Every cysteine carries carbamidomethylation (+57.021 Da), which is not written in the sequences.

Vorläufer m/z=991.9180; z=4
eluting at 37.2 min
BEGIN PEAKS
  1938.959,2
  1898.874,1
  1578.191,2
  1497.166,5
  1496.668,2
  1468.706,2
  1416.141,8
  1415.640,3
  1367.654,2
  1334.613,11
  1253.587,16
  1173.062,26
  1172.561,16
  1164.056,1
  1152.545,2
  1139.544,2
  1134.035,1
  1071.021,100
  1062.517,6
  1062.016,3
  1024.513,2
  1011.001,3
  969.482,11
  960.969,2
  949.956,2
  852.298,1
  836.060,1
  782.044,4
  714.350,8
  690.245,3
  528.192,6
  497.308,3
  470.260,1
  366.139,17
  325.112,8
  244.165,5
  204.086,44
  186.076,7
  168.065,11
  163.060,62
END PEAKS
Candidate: LEN(HexNAc2Hex10)LTLDDNHFEGPVPK (good, 90%)
Theoretical neutral mass: 3963.6400 Da
Precursor mass error: +0.7 ppm
Share of listed intensity explained: 74%
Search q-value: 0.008
Residues the ladder does not order: L1-L4, L6-D7, N9-E12, G13-V15, P16-K17
Annotated peaks:
oxonium HexNAc-2H2O: 168.065
oxonium HexNAc-H2O: 186.076
oxonium HexNAc: 204.086
y(2): 244.165
oxonium HexHexNAc: 366.139
b(4): 470.260
y(5): 497.308
oxonium Hex2HexNAc: 528.192
Y1 3+: 714.350
Y2 3+: 782.044
Y3 3+: 836.060
Y0 2+: 969.482
y(9): 1024.513
Y1 2+: 1071.021
y(10): 1139.544
Y2 2+: 1172.561
Y2 2+ isotope: 1173.062
Y3 2+: 1253.587
Y4 2+: 1334.613
y(12): 1367.654
Y5 2+: 1415.640
Y5 2+ isotope: 1416.141
y(13): 1468.706

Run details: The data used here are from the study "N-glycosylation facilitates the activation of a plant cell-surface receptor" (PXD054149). In terms of species, the sample is from Arabidopsis thaliana. The proteins underwent trypsin digestion. Instrument and fragmentation method: Orbitrap Fusion Lumos, HCD.